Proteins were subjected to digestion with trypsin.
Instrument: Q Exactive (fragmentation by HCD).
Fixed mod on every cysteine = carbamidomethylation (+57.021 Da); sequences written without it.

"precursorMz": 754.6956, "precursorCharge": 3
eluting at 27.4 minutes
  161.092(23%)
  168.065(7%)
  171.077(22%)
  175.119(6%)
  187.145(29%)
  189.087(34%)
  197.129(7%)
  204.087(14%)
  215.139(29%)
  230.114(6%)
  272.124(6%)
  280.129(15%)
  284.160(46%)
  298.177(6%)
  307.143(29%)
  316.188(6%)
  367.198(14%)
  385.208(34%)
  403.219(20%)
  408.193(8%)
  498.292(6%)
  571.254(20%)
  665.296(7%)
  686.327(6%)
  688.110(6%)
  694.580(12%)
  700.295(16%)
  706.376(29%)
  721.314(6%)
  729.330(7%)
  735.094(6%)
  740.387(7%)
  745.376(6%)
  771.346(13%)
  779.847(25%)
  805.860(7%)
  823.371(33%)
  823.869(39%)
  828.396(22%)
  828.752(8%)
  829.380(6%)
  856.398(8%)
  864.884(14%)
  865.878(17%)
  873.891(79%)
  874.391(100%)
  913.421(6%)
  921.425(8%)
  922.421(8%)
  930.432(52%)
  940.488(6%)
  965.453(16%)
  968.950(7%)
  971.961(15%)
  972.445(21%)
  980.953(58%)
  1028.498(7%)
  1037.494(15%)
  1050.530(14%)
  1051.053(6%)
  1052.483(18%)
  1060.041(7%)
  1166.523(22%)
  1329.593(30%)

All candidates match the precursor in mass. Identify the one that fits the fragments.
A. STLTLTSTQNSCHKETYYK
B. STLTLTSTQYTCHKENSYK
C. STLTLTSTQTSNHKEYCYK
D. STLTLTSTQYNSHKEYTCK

Option D, STLTLTSTQYNSHKEYTCK. b and y ions with a match: 11 for A, 12 for B, 12 for C and 19 for D.

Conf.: 99%
Ions assigned: y2+ = 307.143; y3+ = 408.193; y4+ = 571.254; y5+ = 700.295; y6+ = 828.396; y7+ = 965.453; y8+ = 1052.483; y9+ = 1166.523; y10+ = 1329.593; y10++ = 665.296; y11++ = 729.330; y12++ = 779.847; y13++ = 823.371; y14++ = 873.891; y15++ = 930.432; y16++ = 980.953; y17++ = 1037.494; b2+ = 189.087; b4+ = 403.219; y12-NH3++ = 771.346; y14-H2O++ = 864.884; y15-H2O++ = 921.425; y16-H2O++ = 971.961; y16-NH3++ = 972.445; y17-H2O++ = 1028.498; b2-H2O+ = 171.077; b3-H2O+ = 284.160; b4-H2O+ = 385.208; b5-H2O+ = 498.292; a2+ = 161.092; int(TL-CO) = 187.145; int(TL-H2O) = 197.129; int(TL) = 215.139; int(TQ) = 230.114; int(TLT-H2O) = 298.177; int(TLT) = 316.188; y13++ isotope = 823.869; y14++ isotope = 874.391